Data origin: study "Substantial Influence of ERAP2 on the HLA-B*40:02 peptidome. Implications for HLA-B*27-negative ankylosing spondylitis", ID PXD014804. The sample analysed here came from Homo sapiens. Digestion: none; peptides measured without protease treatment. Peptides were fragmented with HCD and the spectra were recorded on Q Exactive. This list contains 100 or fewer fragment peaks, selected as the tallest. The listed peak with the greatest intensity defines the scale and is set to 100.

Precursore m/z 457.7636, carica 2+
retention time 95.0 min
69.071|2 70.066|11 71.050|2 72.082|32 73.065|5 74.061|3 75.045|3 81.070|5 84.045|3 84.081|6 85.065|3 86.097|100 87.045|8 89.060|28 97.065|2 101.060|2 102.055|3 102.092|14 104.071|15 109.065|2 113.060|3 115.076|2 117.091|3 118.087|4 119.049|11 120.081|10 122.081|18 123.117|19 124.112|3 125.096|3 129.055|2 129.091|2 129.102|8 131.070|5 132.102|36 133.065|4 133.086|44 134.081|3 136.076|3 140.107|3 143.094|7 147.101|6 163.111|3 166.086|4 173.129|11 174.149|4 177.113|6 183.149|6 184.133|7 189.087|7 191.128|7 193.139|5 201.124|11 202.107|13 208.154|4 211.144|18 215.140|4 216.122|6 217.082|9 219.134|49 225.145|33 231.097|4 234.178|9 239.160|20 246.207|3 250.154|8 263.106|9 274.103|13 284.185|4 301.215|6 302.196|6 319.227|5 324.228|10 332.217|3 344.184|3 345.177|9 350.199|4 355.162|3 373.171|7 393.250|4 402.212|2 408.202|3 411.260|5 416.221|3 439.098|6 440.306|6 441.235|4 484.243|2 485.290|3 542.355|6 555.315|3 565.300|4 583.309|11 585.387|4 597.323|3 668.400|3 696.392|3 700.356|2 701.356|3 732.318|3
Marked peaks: {"imm(P)": 70.066, "imm(V)": 72.082, "imm(E-H2O)": 84.045, "imm(L/I)": 86.097, "imm(E)": 102.055, "y1+": 132.102, "a2+": 189.087, "y2-H2O+": 201.124, "b2+": 217.082, "y2+": 219.134, "b3+": 274.103, "int. PLI": 324.228, "y3+": 332.217, "a4+": 345.177, "b4-H2O+": 355.162, "b4+": 373.171, "int. PLIS": 411.260, "y5+": 542.355, "a6+": 555.315, "b6-H2O+": 565.300, "b6+": 583.309, "a7+": 668.400, "b7+": 696.392}
Candidates:
#1 SEGVPLISL (99%)
Chemical formula: C41H71N9O14
Calculated mass: 913.5120 Da
Precursor error: +0.7 ppm
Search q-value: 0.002
Source protein: KICSTOR complex protein SZT2 (SZT2, Q5T011)
Protein's organism: Homo sapiens
Precursor neutral mass: 913.513 Da
Order taken from the database: S1-E2, P5-L6